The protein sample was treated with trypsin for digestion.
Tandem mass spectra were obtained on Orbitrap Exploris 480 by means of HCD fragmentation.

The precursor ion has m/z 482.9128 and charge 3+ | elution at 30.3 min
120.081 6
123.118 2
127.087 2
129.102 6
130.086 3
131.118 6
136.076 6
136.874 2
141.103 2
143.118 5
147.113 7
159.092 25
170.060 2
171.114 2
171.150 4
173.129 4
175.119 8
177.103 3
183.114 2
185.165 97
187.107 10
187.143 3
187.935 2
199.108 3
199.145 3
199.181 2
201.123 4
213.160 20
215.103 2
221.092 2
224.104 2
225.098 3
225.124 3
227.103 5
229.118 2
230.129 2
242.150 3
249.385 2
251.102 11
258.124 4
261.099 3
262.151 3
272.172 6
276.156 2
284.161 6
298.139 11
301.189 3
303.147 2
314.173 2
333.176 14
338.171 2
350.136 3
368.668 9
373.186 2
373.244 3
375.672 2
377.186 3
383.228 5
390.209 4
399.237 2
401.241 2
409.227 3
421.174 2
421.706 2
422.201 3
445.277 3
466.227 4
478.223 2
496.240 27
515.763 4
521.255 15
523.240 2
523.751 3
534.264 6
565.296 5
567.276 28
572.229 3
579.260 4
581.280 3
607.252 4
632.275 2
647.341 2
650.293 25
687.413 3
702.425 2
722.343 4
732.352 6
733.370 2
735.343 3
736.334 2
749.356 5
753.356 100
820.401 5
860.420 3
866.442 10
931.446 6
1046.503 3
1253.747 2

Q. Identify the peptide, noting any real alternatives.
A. ISTVPEAVEMQSR
Confidence in the match: 99%

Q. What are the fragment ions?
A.
173.13 a2
175.12 y1
183.11 b2-H2O
201.12 b2
262.15 y2
284.16 b3-H2O
373.19 y3-NH3
373.24 a4
383.23 b4-H2O
390.21 y3
401.24 b4
521.26 y4
523.75 y9^2
632.28 y5-H2O
650.29 y5
749.36 y6
820.40 y7
1046.50 y9

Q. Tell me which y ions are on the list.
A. y1, y2, y3, y4, y5, y6, y7 and y9.

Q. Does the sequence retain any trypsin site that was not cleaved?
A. None present.

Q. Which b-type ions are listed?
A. b2 and b4.

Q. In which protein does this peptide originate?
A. 2-oxoglutarate dehydrogenase E1 component (sucA, P0AFG5, Escherichia coli), residues 561 to 573.